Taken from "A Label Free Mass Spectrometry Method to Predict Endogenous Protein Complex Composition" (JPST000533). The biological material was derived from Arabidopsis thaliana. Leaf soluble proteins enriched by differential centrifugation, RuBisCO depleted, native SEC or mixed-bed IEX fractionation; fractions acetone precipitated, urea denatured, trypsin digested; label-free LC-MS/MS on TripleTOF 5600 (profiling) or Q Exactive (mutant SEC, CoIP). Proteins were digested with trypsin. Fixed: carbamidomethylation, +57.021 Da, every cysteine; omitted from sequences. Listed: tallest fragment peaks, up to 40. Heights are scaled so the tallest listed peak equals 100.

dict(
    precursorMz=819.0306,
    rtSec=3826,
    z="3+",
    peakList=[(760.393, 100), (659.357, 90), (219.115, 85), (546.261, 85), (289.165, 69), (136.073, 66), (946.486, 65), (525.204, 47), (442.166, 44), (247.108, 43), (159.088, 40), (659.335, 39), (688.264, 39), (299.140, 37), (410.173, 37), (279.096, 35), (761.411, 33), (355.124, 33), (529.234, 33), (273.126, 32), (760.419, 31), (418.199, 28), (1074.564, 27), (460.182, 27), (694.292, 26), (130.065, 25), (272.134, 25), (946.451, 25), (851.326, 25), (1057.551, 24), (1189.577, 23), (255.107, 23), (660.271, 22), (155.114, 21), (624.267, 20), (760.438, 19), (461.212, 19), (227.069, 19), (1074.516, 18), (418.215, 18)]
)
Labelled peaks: y2 (289.165), y3 (418.199), y4 (546.261), y5 (659.357), y6 (760.393), y7 (946.486), y8 (1074.516), y9 (1189.577), b2 (247.108), b3 (410.173), b4 (525.204), b5 (688.264), b6 (851.326), y2-17 (272.134), y4-17 (529.234), b5-64 (624.267), a2 (219.115), a5 (660.271), internal YD (279.096), Imm-Y (136.073)
Top hit: M(+15.99)VYDYYASGAEDQWTLQENR
Probability: 0.99
Molecular formula: C107H151N27O38S
Theoretical neutral mass: 2454.0434 Da
Mass error: +10.8 ppm
Matched intensity: 63%
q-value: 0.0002
Neutral mass: 2454.070 Da